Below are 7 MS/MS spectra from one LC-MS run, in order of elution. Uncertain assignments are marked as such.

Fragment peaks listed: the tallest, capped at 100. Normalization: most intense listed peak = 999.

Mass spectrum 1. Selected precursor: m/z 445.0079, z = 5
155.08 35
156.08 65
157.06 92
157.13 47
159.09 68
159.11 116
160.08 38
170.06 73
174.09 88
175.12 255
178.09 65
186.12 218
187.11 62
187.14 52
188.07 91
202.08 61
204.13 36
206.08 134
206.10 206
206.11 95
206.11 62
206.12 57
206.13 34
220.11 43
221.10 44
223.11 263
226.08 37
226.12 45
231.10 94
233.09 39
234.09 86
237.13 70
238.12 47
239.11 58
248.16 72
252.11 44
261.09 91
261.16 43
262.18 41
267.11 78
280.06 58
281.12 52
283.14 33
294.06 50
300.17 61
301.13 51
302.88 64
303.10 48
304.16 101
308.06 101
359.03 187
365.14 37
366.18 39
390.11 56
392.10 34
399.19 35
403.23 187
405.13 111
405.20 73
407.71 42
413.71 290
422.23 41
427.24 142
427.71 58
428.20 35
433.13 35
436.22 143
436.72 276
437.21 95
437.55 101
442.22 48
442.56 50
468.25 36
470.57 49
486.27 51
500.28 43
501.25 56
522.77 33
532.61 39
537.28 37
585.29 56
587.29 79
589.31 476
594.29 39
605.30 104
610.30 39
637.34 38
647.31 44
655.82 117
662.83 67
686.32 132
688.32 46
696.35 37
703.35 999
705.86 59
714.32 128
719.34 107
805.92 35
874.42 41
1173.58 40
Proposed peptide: no reliable match

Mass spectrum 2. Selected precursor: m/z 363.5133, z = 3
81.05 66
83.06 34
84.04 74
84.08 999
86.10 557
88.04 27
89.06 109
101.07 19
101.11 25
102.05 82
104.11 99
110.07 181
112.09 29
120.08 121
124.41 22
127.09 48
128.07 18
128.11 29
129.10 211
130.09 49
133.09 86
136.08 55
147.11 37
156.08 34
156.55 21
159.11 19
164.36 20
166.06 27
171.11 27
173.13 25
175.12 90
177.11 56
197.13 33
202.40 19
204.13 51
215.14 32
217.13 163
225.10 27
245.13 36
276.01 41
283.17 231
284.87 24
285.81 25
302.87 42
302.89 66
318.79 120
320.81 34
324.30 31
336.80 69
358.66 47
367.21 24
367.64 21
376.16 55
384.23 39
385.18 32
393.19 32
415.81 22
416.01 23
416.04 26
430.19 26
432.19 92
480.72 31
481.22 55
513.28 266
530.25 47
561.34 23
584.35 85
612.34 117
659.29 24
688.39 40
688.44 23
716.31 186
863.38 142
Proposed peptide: KPFGEHW[Dioxidation]R 0.90
Formula: C50H69N15O13 | Species: Mus musculus | Stretches of unproven order: none
Explained peaks:
175.12: y1
393.19: y2
530.25: y3
659.29: y4
716.31: y5
358.66: y5 2+
863.38: y6
432.19: y6 2+
480.72: y7 2+
320.81: y7 3+
376.16: y2-NH3
101.11: a1
84.04: immonium E-H2O
84.08: immonium K-NH3
102.05: immonium E
110.07: immonium H
112.09: immonium R-NH3
120.08: immonium F

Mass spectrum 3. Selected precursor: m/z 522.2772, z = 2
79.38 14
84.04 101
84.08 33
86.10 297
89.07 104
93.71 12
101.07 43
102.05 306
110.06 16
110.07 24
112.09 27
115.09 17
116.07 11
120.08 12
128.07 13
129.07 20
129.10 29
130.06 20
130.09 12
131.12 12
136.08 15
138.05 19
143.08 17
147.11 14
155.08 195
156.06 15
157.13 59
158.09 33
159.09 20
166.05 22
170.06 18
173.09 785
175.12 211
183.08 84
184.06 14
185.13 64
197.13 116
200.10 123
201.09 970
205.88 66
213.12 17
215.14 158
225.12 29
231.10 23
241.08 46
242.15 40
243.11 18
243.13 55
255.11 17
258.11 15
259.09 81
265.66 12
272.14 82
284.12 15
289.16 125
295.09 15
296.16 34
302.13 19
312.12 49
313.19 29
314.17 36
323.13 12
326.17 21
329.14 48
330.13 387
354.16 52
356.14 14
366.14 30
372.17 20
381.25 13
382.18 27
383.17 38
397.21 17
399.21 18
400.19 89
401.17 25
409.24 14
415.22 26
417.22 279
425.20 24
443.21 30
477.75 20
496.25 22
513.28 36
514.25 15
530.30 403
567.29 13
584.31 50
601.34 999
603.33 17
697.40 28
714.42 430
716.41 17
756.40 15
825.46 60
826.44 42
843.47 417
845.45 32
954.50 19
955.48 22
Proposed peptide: AQ[Deamidated]EIALQNR 0.95
Formula: C43H74N14O16 | Species: Mus musculus | Stretches of unproven order: A1-Q2
Explained peaks:
175.12: y1
289.16: y2
417.22: y3
530.30: y4
265.66: y4 2+
601.34: y5
714.42: y6
843.47: y7
201.09: b2
330.13: b3
443.21: b4
514.25: b5
158.09: y1-NH3
272.14: y2-NH3
399.21: y3-H2O
400.19: y3-NH3
584.31: y5-NH3
697.40: y6-NH3
825.46: y7-H2O
826.44: y7-NH3
954.50: y8-H2O
955.48: y8-NH3
477.75: y8-H2O 2+
183.08: b2-H2O
184.06: b2-NH3
312.12: b3-H2O
425.20: b4-H2O
173.09: a2
302.13: a3
415.22: a4
157.13: internal IA-CO
185.13: internal IA
215.14: internal EI-CO
225.12: internal EI-H2O
231.10: internal Q[Deamidated]E-CO
241.08: internal Q[Deamidated]E-H2O
242.15: internal LQ
243.11: internal QN
243.13: internal EI
259.09: internal Q[Deamidated]E
296.16: internal EIA-H2O
313.19: internal ALQ
314.17: internal EIA
354.16: internal Q[Deamidated]EI-H2O
372.17: internal Q[Deamidated]EI
84.04: immonium E-H2O
86.10: immonium L/I
101.07: immonium Q
102.05: immonium E
112.09: immonium R-NH3

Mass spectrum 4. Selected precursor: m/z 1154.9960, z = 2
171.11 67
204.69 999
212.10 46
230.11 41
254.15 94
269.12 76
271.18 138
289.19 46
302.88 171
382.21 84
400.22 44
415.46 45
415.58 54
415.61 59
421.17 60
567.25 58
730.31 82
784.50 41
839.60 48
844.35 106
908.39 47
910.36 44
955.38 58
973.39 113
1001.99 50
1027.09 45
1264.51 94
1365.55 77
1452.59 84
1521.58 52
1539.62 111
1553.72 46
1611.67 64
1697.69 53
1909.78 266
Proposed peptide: LGTQPDSASSTYQENYEQM[Dioxidation]K 0.85
Formula: C95H145N25O40S | Species: Mus musculus | Stretches of unproven order: L1-G2, T3-Q4, P5-D6, S7-A8, Y12-Q13, E17-K20
Explained peaks:
567.25: y4
730.31: y5
844.35: y6
973.39: y7
1264.51: y9
1365.55: y10
1452.59: y11
1539.62: y12
1697.69: y14
1909.78: y16
955.38: y16 2+
171.11: b2
400.22: b4
421.17: y3-NH3
254.15: b3-H2O
382.21: b4-H2O
212.10: internal TQ-H2O
230.11: internal TQ

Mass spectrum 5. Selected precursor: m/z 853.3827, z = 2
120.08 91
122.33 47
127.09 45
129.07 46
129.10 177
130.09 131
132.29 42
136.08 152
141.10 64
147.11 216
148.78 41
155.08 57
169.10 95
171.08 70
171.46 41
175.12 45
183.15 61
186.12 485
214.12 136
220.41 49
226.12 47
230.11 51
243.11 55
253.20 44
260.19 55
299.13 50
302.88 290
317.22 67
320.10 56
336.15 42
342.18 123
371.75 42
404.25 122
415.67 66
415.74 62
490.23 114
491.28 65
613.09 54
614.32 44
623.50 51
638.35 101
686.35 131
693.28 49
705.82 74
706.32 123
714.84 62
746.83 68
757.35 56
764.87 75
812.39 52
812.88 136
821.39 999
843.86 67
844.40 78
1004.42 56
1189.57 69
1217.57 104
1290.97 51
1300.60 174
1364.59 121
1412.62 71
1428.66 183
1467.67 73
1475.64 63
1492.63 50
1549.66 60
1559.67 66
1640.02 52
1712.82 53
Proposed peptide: NVQAEEM[Oxidation]VEFSSGLK and a sodium ion in place of a proton (+21.982 Da), position not fixed by the fragments 0.90
Species: Mus musculus
Explained peaks:
147.11: y1
260.19: y2
317.22: y3
404.25: y4
491.28: y5
638.35: y6
1364.59: y12
1492.63: y13
746.83: y13 2+
214.12: b2
342.18: b3
693.28: b6
1559.67: b14
129.10: y1-H2O
130.09: y1-NH3
1300.60: y12-CH4SO
1428.66: y13-CH4SO
1475.64: y13-NH3
1004.42: b9-CH4SO
186.12: a2
821.39: parent-CH4SO 2+
120.08: immonium F

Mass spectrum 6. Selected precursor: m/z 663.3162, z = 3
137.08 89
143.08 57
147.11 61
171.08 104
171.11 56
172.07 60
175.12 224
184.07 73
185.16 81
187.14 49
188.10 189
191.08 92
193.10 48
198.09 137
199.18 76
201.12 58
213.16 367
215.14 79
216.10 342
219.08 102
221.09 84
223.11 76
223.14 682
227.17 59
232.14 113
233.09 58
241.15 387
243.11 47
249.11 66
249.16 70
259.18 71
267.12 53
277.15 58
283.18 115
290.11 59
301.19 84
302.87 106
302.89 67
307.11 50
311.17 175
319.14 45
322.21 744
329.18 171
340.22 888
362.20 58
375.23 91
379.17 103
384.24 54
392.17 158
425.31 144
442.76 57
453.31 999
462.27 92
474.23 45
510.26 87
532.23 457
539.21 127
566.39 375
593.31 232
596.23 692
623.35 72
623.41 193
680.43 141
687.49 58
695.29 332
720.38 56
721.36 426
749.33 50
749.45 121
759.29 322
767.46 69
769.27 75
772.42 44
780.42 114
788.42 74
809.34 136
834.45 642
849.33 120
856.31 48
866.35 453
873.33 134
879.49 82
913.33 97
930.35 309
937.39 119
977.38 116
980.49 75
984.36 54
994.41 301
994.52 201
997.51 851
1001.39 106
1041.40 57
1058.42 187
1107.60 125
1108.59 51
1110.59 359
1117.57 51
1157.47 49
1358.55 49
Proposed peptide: [Delta:H(2)C(2)]-ITVIIGGSYGAGNYGM[Oxidation]C[Carbamidomethyl]GR 0.90
Species: Mus musculus | Stretches of unproven order: I1-T2
Explained peaks:
175.12: y1
232.14: y2
392.17: y3
539.21: y4
596.23: y5
759.29: y6
873.33: y7
930.35: y8
1001.39: y9
1058.42: y10
241.15: b2
340.22: b3
453.31: b4
566.39: b5
623.41: b6
680.43: b7
767.46: b8
532.23: y5-CH4SO
695.29: y6-CH4SO
809.34: y7-CH4SO
856.31: y7-NH3
866.35: y8-CH4SO
913.33: y8-NH3
937.39: y9-CH4SO
984.36: y9-NH3
994.41: y10-CH4SO
1157.47: y11-CH4SO
1358.55: y14-CH4SO
223.14: b2-H2O
322.21: b3-H2O
749.45: b8-H2O
213.16: a2
425.31: a4
171.11: internal IG
172.07: internal GN
193.10: internal YG-CO
199.18: internal II-CO
201.12: internal TV
221.09: internal YG
227.17: internal II
243.11: internal AGN

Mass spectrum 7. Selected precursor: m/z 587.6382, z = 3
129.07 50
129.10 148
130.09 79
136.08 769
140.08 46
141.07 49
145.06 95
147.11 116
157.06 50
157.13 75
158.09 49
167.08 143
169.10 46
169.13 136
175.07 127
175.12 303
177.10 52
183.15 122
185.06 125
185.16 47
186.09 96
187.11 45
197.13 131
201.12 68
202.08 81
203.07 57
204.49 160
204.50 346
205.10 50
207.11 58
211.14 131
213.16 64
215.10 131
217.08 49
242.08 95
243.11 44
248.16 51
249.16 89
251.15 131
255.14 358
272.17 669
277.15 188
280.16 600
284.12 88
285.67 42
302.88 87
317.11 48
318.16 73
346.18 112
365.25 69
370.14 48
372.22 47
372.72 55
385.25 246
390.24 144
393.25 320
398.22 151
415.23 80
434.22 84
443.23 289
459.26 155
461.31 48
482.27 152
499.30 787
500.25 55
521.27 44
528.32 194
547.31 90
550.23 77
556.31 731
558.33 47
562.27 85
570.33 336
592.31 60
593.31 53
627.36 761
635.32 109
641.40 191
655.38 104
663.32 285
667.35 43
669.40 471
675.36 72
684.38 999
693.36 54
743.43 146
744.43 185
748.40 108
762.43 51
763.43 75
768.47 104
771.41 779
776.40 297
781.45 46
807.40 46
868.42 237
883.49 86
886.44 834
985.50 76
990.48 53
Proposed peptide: LP[Oxidation]C[Carbamidomethyl]IYLVDSGGANLPR 0.50
Explained peaks:
175.12: y1
272.17: y2
385.25: y3
499.30: y4
570.33: y5
285.67: y5 2+
627.36: y6
684.38: y7
771.41: y8
886.44: y9
985.50: y10
500.25: b4
663.32: b5
776.40: b6
990.48: b8
158.09: y1-NH3
255.14: y2-NH3
482.27: y4-NH3
277.15: y5-NH3 2+
667.35: y7-NH3
868.42: y9-H2O
635.32: a5
748.40: a6
129.07: internal GA
145.06: internal SG
175.07: internal DS-CO
183.15: internal LP-CO
185.06: internal DS-H2O
185.16: internal LV-CO
186.09: internal AN
187.11: internal VD-CO
202.08: internal SGG
203.07: internal DS
211.14: internal LP
213.16: internal LV
215.10: internal VD
243.11: internal GAN
317.11: internal DSGG
390.24: internal IYL
550.23: internal P[Oxidation]C[Carbamidomethyl]IY
136.08: immonium Y

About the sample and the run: In terms of species, the sample is from Mus musculus. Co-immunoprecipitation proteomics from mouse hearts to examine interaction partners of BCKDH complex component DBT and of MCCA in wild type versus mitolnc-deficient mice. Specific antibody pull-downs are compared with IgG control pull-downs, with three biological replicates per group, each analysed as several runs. Experimental condition: treatment: anti-MCCA antibody pull-down. Cleaved with trypsin. Instrument = Q Exactive; fragmentation = HCD.